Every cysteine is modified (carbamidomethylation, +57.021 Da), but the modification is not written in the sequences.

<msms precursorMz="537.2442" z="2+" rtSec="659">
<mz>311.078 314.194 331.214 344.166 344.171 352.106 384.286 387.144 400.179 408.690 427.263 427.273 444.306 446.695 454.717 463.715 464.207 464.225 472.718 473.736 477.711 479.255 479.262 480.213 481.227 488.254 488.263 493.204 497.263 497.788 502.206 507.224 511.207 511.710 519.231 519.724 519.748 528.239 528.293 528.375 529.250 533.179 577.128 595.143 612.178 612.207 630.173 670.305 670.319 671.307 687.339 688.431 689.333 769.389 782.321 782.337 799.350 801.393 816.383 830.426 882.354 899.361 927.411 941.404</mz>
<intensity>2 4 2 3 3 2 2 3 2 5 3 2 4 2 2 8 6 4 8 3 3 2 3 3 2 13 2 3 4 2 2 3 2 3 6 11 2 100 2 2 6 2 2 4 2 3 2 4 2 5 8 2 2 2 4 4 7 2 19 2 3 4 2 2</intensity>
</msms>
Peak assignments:
331.214 → y2 +RR
444.306 → y3 +I
687.339 → y4 +Y(ph)
344.171 → y4++
816.383 → y5 +E
408.690 → y5++
472.718 → y6++ +Q
387.144 → b3 +EQE
630.173 → b4 +Y(ph)
899.361 → b6 +IR
314.194 → y2-NH3
427.273 → y3-NH3
670.305 → y4-NH3
799.350 → y5-NH3
400.179 → y5-NH3++
927.411 → y6-NH3
463.715 → y6-H2O++
464.207 → y6-NH3++
612.178 → b4-H2O
882.354 → b6-NH3
488.254 → prec-H3PO4++
528.239 → prec-H2O++
Match: EQEY(ph)IRR (0.99)
Elemental formula: C42H69N14O17P
Monoisotopic mass: 1072.4703 Da
Share of listed intensity explained: 63%
Order taken from the database: none

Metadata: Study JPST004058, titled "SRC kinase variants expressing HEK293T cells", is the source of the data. The analysed material came from Homo sapiens. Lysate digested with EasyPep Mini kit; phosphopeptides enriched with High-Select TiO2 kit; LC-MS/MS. The sample: strain: HEK293T; material: cell lysate; extract: TiO2 phosphopeptide enrichment. The digesting enzyme was trypsin.